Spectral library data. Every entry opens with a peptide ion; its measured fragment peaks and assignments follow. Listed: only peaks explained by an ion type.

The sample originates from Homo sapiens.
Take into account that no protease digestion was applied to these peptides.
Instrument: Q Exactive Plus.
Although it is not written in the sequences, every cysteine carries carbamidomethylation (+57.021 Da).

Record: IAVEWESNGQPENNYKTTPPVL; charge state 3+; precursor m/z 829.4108
- 132.101=165 y1
- 185.127=206 b2
- 197.126=102 int PV
- 227.103=102 int PE
- 284.197=112 b3
- 294.181=227 int PPV
- 328.217=175 y3
- 341.143=112 int PEN
- 387.162=82 int SNGQ
- 413.236=301 b4
- 425.271=999 y4
- 486.234=121 int AVEW
- 599.327=153 b5
- 618.248=212 int PENNY
- 700.362=81 a6
- 728.355=258 b6
- 815.397=145 b7
- 912.420=123 b8-17
- 918.531=112 y8
- 930.432=213 b16^2
- 986.458=91 b9
- 1022.484=187 b18-18^2
- 1022.965=166 b18-17^2
- 1031.492=101 b18^2
- 1096.506=101 b10-18
- 1097.503=175 b10-17
- 1114.514=588 b10
- 1142.547=114 y20-18^2
- 1146.610=263 y10
- 1372.707=184 y12
Confidence: almost certain